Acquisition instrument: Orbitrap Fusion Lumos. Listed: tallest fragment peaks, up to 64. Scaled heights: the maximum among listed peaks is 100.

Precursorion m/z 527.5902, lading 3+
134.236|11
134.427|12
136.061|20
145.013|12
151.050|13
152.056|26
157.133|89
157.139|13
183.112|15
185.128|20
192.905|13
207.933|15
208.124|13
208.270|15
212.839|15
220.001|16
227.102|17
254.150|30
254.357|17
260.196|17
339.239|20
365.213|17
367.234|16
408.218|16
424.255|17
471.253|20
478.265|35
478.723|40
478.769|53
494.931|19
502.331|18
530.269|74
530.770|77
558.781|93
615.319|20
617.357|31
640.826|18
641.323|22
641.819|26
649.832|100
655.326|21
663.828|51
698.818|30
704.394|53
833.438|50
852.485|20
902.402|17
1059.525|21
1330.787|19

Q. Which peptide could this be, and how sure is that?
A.
1. ALS(ph)LGPEESDNKLK (almost certain, 99%)

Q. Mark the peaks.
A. 157.133 = a2; 185.128 = b2; 227.102 = internal-PE; 254.150 = b3-98; 260.196 = y2; 367.234 = b4-98; 408.218 = y7-18^2+; 424.255 = b5-98; 471.253 = internal-DNKL; 494.931 = parent-98^3+; 502.331 = y4; 530.269 = y9^2+; 530.770 = y9^2+ isotope; 558.781 = y10^2+; 615.319 = y11^2+; 617.357 = y5; 649.832 = y12-98^2+; 698.818 = y12^2+; 704.394 = y6; 833.438 = y7; 1059.525 = y9